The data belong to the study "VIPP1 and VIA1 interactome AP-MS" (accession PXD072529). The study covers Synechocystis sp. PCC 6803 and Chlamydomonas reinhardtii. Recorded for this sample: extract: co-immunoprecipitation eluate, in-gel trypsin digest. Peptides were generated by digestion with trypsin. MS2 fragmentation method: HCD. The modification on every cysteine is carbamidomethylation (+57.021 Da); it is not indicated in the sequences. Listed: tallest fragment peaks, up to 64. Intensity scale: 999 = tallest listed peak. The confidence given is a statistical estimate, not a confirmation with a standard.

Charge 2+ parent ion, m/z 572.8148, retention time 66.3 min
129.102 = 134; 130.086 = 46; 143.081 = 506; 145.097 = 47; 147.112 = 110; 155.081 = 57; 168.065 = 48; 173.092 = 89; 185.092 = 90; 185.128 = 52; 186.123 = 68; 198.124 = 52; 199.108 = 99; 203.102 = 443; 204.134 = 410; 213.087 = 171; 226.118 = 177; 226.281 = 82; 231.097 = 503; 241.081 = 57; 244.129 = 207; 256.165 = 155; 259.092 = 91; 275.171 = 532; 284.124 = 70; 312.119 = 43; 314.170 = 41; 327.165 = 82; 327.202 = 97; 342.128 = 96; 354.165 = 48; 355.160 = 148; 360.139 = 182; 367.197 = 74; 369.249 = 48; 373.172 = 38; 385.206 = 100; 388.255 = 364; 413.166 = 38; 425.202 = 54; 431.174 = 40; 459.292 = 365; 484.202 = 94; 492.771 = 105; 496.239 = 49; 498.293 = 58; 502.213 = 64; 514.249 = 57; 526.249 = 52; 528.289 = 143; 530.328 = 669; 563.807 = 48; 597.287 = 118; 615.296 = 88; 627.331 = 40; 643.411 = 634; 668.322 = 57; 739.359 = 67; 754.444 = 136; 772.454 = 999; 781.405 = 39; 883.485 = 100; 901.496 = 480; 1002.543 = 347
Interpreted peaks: y8 = 772.454, y6 = 530.328, y7 = 643.411, y3 = 275.171, b2 = 143.081, TE internal = 231.097, y9 = 901.496, TE-28 internal = 203.102, y2 = 204.134, y5 = 459.292, y4 = 388.255, y10 = 1002.543, b3 = 244.129, TEE internal = 360.139, b3-18 = 226.118, TE-18 internal = 213.087, LAA internal = 256.165, b4-18 = 355.160, y11-18^2 = 528.289, y8-18 = 754.444, y1-18 = 129.102, b6-18 = 597.287, y1 = 147.112, y10-18^2 = 492.771, ELAA internal = 385.206, y9-18 = 883.485, AALA internal = 327.202, TEE-18 internal = 342.128, b5-18 = 484.202, EE internal = 259.092, AT internal = 173.092, b6 = 615.296, y2-18 = 186.123, b8-18 = 739.359, b5 = 502.213, EE-18 internal = 241.081, AT-18 internal = 155.081, b7-18 = 668.322, LA internal = 185.128, LAAL internal = 369.249, parent-18^2 = 563.807, AT-28 internal = 145.097, y1-17 = 130.086, ELA internal = 314.170, ATEE internal = 431.174, b4 = 373.172
Shortlist: {"AATEELAALAGK": "very strong"}
Mods: none | Error: +1.3 ppm | Explained intensity: 90% | Cleavages seen: 10 of 11 | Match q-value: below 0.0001 | Protein's organism: Chlamydomonas reinhardtii | Neutral mass: 1143.615 Da | Order not shown by the fragments: none